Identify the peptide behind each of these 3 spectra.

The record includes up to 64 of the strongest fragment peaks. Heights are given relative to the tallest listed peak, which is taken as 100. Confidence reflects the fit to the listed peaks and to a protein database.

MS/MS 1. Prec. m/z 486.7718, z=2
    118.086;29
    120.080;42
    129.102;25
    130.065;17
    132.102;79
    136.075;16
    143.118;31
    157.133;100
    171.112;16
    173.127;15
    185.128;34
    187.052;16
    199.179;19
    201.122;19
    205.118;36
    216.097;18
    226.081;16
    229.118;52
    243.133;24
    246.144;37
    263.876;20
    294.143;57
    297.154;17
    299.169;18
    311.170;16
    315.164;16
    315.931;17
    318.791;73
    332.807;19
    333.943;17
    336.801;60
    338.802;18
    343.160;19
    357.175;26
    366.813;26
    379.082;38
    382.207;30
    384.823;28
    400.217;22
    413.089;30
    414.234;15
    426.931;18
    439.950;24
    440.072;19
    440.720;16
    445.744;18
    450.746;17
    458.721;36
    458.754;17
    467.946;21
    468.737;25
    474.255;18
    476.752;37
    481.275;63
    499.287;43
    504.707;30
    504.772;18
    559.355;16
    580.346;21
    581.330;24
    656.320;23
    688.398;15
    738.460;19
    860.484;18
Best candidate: ALNTVVENL
Estimated probability: 0.99
Not ruled out: -
Precursor mass error: +0.3 ppm
Matched intensity: 36%
Peaks accounted for:
- 132.102: y1+
- 157.133: a2+
- 185.128: b2+
- 229.118: y2-NH3+
- 246.144: y2+
- 297.154: internal NTV-H2O
- 299.169: b3+
- 315.164: internal NTV
- 343.160: internal VEN
- 357.175: y3-H2O+
- 382.207: b4-H2O+
- 400.217: b4+
- 414.234: internal NTVV
- 474.255: y4+
- 481.275: b5-H2O+
- 499.287: b5+
- 580.346: b6-H2O+
- 581.330: b6-NH3+

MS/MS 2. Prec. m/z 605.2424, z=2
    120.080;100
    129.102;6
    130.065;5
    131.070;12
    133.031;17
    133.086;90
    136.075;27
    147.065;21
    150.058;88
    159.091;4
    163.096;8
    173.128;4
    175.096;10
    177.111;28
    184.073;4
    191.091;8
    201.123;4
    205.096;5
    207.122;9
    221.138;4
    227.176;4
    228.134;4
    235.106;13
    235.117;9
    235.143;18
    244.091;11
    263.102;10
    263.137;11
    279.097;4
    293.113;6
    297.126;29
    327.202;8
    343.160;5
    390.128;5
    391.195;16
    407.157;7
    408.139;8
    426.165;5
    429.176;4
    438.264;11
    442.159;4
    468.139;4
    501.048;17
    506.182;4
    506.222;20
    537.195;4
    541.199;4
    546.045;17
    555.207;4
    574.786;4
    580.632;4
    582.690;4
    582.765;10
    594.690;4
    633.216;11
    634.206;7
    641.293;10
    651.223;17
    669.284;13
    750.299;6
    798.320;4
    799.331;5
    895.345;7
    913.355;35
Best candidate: YVQDYEDFM
Estimated probability: 0.99
Not ruled out: -
Precursor mass error: +0.5 ppm
Matched intensity: 53%
Peaks accounted for:
- 120.080: imm(F)
- 136.075: imm(Y)
- 150.058: y1+
- 228.134: internal VQ
- 235.106: internal DF-CO
- 235.143: a2+
- 244.091: internal QD
- 263.102: internal DF
- 263.137: b2+
- 279.097: internal DY
- 293.113: internal YE
- 297.126: y2+
- 343.160: internal VQD
- 390.128: internal DYE-H2O
- 391.195: b3+
- 407.157: internal QDY
- 408.139: internal DYE
- 506.222: b4+
- 541.199: y4+
- 555.207: internal YEDF
- 641.293: a5+
- 669.284: b5+
- 798.320: b6+
- 895.345: b7-H2O+
- 913.355: b7+

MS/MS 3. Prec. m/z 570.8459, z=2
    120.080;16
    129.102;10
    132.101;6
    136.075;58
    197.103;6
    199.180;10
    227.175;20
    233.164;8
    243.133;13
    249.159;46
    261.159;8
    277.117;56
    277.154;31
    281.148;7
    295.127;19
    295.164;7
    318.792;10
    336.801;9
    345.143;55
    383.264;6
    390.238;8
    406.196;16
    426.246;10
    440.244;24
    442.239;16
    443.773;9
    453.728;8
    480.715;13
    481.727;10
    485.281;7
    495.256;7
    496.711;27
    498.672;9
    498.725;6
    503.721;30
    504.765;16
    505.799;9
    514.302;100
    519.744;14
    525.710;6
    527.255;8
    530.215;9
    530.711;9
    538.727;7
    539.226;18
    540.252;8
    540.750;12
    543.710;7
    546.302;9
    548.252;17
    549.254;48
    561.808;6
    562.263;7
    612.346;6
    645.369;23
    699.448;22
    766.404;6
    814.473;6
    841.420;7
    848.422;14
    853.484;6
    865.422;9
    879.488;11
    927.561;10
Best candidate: GRLDAVLQRI
Estimated probability: 0.90
Not ruled out: -
Precursor mass error: -0.2 ppm
Matched intensity: 8%
Peaks accounted for:
- 132.101: y1+
- 197.103: b2-NH3+
- 442.239: b4+
- 612.346: b6+
- 699.448: y6+
- 814.473: y7+
- 853.484: b8+
- 927.561: y8+

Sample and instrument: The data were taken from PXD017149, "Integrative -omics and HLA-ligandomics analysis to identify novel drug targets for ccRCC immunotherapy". The specimen is from Homo sapiens. Conditions of this sample: material: tumor tissue; clinical group: clear cell renal cell carcinoma; extract: HLA class I peptides (W6/32 immunoprecipitation). Digestion protocol: none (no protease). Which instrument and fragmentation? LTQ Orbitrap and HCD.